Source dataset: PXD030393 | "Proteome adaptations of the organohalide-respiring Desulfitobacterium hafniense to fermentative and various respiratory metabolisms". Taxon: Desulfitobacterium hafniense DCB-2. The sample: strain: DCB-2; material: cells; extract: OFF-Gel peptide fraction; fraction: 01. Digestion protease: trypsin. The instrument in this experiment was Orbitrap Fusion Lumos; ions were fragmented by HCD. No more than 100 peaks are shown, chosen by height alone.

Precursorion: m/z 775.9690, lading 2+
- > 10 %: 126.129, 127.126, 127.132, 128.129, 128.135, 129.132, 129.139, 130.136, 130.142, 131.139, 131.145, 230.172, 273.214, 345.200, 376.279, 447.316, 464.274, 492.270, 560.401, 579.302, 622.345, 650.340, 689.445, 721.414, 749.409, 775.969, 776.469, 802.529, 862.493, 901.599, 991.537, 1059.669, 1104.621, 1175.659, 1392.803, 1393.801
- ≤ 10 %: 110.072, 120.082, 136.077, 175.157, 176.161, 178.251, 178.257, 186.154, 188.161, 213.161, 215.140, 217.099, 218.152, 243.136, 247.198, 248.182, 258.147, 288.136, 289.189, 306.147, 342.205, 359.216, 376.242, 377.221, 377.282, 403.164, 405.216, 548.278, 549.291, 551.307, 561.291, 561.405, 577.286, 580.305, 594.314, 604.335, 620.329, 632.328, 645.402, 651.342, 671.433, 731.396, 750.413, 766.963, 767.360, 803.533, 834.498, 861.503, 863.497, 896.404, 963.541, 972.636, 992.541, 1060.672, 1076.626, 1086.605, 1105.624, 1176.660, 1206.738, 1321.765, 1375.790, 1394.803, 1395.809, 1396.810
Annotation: 376.279: y1 | 447.316: y2 | 560.401: y3 | 689.445: y4 | 802.529: y5 | 901.599: y6 | 972.636: y7 | 1059.669: y8 | 1206.738: y9 | 345.200: b1 | 492.270: b2 | 579.302: b3 | 650.340: b4 | 749.409: b5 | 862.493: b6 | 991.537: b7 | 1104.621: b8 | 1175.659: b9 | 671.433: y4-H2O | 561.291: b3-H2O | 632.328: b4-H2O | 731.396: b5-H2O | 1086.605: b8-H2O | 464.274: a2 | 551.307: a3 | 622.345: a4 | 721.414: a5 | 834.498: a6 | 963.541: a7 | 1076.626: a8 | 766.963: parent-H2O^2+ | 775.969: parent^2+ | 213.161: internal-VI | 215.140: internal-IE-CO | 243.136: internal-IE | 258.147: internal-SAV | 288.136: internal-FSA-H2O | 306.147: internal-FSA | 342.205: internal-VIE | 405.216: internal-FSAV | 120.082: imm(F) | 230.172: whole tag | 126.129: reporter | 127.126: reporter | 127.132: reporter | 128.129: reporter | 128.135: reporter | 129.132: reporter | 129.139: reporter | 130.136: reporter | 130.142: reporter | 131.139: reporter | 131.145: reporter | 377.282: y1 isotope | 561.405: y3 isotope | 580.305: b3 isotope | 651.342: b4 isotope | 750.413: b5 isotope | 776.469: parent^2+ isotope | 803.533: y5 isotope | 863.497: b6 isotope | 992.541: b7 isotope | 1060.672: y8 isotope | 1105.624: b8 isotope | 1176.660: b9 isotope
Candidate: (+229.16)-DFSAVIELAK(+229.16)
Posterior probability: 99%
Modifications: a TMT 6/10/11-plex tag on the N-terminus and a TMT 6/10/11-plex tag on K10
Molecular formula: C66[13C]8H121N13[15N]2O20
Bonds covered: 9 of 9
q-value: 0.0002
Measured neutral mass: 1549.923 Da
Residues the ladder does not order: none